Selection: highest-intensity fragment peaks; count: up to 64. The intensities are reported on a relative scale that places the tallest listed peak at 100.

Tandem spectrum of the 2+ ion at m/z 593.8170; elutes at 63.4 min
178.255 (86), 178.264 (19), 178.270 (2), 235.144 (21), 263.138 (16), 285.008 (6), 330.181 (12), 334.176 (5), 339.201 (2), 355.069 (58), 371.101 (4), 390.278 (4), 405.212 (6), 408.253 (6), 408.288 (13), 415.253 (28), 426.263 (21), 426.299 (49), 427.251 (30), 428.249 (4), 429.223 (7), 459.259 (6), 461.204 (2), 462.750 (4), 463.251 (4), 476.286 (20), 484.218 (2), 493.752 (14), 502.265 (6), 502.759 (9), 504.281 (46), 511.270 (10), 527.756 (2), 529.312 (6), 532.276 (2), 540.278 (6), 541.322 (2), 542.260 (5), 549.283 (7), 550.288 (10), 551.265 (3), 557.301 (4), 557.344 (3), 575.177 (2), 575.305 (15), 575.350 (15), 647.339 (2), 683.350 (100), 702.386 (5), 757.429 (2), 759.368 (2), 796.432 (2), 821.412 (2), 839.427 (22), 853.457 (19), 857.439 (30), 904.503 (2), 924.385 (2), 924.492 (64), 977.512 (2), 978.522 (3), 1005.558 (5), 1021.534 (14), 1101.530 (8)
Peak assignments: 683.350 is y5; 796.432 is y6; 853.457 is y7; 924.492 is y8; 462.750 is y8^2; 263.138 is b2; 334.176 is b3; 504.281 is b5; 757.429 is b7; 904.503 is b8; 1005.558 is b9; 235.144 is a2; 476.286 is a5; 339.201 is int(AGLP); 463.251 is y8^2+i
Assignment: YVAGLPRFTY 99%
Modifications: none
Molecular formula: C58H83N13O14
Mass error: +1.0 ppm
Share of listed intensity explained: 35%
Bond coverage: 7 of 9
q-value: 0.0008
From protein: Kelch-like protein 36 (KLHL36, Q8N4N3)
Position in protein: 426-435
Residues the ladder does not order: Y1-V2, P6-R7

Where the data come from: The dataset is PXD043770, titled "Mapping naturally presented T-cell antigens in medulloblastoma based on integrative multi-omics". The sample was obtained from Homo sapiens. These are peptides measured without any protease digest. The spectra come from Orbitrap Fusion Lumos, and fragmentation was by CID.